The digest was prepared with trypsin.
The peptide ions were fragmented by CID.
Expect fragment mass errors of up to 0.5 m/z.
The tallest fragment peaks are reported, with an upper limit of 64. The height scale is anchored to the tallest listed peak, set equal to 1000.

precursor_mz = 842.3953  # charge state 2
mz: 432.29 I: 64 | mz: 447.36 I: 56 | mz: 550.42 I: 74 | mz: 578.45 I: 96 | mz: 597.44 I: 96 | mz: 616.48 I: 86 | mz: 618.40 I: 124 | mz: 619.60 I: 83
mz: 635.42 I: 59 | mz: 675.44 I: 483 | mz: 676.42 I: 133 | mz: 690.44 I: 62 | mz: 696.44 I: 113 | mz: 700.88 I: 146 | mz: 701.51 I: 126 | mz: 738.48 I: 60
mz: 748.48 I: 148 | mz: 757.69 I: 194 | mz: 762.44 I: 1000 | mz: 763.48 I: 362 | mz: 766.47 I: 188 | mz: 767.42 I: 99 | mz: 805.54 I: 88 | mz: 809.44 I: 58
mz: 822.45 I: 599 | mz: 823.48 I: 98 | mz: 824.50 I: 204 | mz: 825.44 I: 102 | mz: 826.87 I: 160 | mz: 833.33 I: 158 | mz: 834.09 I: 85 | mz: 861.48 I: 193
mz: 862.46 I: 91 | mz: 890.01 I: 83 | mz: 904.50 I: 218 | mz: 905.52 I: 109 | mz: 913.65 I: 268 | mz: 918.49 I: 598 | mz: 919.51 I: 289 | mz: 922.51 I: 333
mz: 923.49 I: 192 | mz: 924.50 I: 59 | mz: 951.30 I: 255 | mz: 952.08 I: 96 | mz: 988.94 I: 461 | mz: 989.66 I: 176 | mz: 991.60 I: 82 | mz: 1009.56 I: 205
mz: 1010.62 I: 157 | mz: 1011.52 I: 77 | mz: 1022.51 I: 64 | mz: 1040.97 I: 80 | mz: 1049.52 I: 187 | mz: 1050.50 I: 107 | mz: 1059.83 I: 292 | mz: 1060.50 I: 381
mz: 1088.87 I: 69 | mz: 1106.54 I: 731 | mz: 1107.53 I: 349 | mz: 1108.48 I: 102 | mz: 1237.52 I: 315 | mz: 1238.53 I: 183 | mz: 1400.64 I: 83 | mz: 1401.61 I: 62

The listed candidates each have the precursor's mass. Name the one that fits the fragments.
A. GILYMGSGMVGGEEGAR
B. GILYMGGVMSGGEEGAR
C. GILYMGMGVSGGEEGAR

Answer: C

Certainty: firm
Ions assigned:
432.29	y4
447.36	b4
550.42	a5
578.45	b5
618.40	y6
635.42	b6
675.44	y7
676.42	y7 iso1
700.88	y14^2
738.48	a7
748.48	b7-18 or y15-18^2
757.69	y15^2
762.44	y8
763.48	y8 iso1
766.47	b7
767.42	b7 iso1
833.33	p-18^2
861.48	y9
862.46	y9 iso1
904.50	b9-18
905.52	b9-18 iso1
918.49	y10
919.51	y10 iso1
922.51	b9
923.49	b9 iso1
991.60	b10-18
1009.56	b10
1010.62	b10 iso1
1049.52	y11
1050.50	y11 iso1
1106.54	y12
1107.53	y12 iso1
1237.52	y13
1238.53	y13 iso1
1400.64	y14
1401.61	y14 iso1